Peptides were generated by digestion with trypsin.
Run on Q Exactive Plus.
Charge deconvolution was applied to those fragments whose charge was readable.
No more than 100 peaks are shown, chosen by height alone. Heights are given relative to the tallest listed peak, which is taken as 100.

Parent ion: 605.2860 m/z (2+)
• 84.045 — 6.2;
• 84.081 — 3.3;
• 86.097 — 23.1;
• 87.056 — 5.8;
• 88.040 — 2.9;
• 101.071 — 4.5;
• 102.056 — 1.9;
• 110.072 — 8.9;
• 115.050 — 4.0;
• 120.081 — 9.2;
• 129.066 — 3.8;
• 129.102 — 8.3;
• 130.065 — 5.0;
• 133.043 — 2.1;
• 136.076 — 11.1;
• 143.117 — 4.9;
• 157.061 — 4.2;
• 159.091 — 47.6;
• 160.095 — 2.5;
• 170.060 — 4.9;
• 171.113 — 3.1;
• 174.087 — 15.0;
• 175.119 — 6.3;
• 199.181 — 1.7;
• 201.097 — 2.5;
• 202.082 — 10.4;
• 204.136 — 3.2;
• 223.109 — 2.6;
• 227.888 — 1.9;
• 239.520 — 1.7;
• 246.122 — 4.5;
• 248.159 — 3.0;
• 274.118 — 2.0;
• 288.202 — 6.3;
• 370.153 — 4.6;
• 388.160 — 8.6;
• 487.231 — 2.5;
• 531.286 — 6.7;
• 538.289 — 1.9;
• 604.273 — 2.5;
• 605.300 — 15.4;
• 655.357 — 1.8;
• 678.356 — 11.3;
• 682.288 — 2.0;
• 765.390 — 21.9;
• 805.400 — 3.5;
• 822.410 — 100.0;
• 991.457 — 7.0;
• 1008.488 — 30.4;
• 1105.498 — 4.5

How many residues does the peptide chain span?
It has 10 residues.

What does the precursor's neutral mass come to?
First m/z − 1.00728, then × 2: 1208.557 Da.

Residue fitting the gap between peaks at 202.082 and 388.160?
A difference of 186.078 is observed; it matches tryptophan (W), residue mass 186.079.

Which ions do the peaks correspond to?
175.119 = y1 +R | 288.202 = y2 +L | 531.286 = y4 +NE | 678.356 = y5 +F | 765.390 = y6 +S | 822.410 = y7 +G | 1008.488 = y8 +W | 202.082 = b2 +NS | 388.160 = b3 +W | 991.457 = y8-NH3 | 370.153 = b3-H2O | 87.056 = a1 | 174.087 = a2 | 246.122 = int. SW-CO | 274.118 = int. SW | 84.045 = E-H2O immonium | 86.097 = L/I immonium | 102.056 = E immonium | 120.081 = F immonium | 159.091 = W immonium | 160.095 = W immonium M+1

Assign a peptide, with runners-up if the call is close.
NSWGSFNELR
Confidence in the match: 99%

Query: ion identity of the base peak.
m/z 822.410 corresponds to y7, i.e. the last 7 residues (GSFNELR), charge 1+.

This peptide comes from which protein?
Endothelin-converting enzyme/putative endopeptidase (SAMN05444388_108136, A0A1M5RHI3), residues 79 to 88.

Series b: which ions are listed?
b2 and b3.